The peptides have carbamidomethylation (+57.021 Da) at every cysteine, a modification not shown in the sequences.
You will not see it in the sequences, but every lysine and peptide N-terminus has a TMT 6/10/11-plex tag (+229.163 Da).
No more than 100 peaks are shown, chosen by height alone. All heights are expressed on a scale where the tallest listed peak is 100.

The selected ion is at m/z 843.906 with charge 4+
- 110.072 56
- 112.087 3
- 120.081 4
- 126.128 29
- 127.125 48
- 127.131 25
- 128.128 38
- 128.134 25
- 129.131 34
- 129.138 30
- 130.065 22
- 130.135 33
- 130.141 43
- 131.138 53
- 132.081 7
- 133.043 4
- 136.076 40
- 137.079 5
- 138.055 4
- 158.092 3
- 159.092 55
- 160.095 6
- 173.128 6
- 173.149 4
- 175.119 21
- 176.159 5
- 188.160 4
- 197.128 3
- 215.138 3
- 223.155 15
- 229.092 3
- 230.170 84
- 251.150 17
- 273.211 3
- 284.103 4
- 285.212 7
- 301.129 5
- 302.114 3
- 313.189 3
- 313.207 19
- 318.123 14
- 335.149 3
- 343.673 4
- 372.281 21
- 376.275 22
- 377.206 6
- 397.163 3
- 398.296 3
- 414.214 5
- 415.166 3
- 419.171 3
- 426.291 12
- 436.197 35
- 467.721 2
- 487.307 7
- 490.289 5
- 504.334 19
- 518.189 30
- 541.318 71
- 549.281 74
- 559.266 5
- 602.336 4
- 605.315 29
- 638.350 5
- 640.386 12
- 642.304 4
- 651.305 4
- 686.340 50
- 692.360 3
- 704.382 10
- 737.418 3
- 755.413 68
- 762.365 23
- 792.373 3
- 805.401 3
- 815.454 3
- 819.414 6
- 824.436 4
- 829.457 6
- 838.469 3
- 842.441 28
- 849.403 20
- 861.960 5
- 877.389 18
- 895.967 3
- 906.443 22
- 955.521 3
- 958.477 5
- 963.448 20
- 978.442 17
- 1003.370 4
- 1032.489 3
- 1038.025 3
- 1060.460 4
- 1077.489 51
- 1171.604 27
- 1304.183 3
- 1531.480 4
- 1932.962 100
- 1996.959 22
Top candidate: M[Oxidation]IDVDSLTDKECDWLNNYHLTCR (prob. 0.99)
Molecular formula: C138[13C]8H228N36[15N]2O47S3
Calculated mass: 3371.5990 Da
Matched intensity: 82%
Bond coverage: 15 of 22
Source protein: Xaa-Pro aminopeptidase 1 (XPNPEP1, Q9NQW7)
Taxon: Homo sapiens
Observed mass: 3371.595 Da
Assignments:
110.072  Imm-H
112.087  Imm-R-NH3
126.128  reporter
127.125  reporter
127.131  reporter
128.128  reporter
128.134  reporter
129.131  reporter
129.138  reporter
130.135  reporter
130.141  reporter
131.138  reporter
133.043  Imm-C(cam)
136.076  Imm-Y
137.079  Imm-Y iso1
158.092  y1-NH3
159.092  Imm-W
160.095  Imm-W iso1
175.119  y1
197.128  int LT-H2O
215.138  int LT
223.155  int HL-CO
229.092  int NN
230.170  cleaved tag
251.150  int HL
301.129  int YH
302.114  int DW
318.123  y2-NH3
335.149  y2
343.673  y5(2+)
377.206  b1
414.214  int WLN
419.171  y3-NH3
426.291  b2-CH4SO
436.197  y3
487.307  int KE
490.289  b2
541.318  b3-CH4SO
549.281  y4
602.336  int DKE
605.315  b3
640.386  b4-CH4SO
686.340  y5
704.382  b4
755.413  b5-CH4SO
762.365  int DKEC
819.414  b5
842.441  b6-CH4SO
849.403  y6
906.443  b6
963.448  y7
1060.460  y8-NH3
1077.489  y8
1171.604  b9-CH4SO
1932.962  b13-CH4SO
1996.959  b13

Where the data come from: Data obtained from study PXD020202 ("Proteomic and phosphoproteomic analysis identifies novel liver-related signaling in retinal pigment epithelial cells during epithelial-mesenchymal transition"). Organism of origin: Homo sapiens. The study examines early signaling and protein abundance changes during epithelial-mesenchymal transition of human induced pluripotent stem cell-derived retinal pigment epithelium monolayers. EMT was induced by enzymatic dissociation or by co-treatment with TGF-beta and TNF-alpha, and the proteome and phosphoproteome were measured at 1 hour and 12 hours. Ten samples were multiplexed with TMT 10-plex. The sample: strain: hiPSC-derived retinal pigment epithelium (from IMR-90 fibroblast iPSCs); material: cells. Protein cleavage by trypsin. Tandem mass spectra were obtained on Q Exactive. Where isotope peaks gave a fragment's charge, it was converted to its singly charged m/z.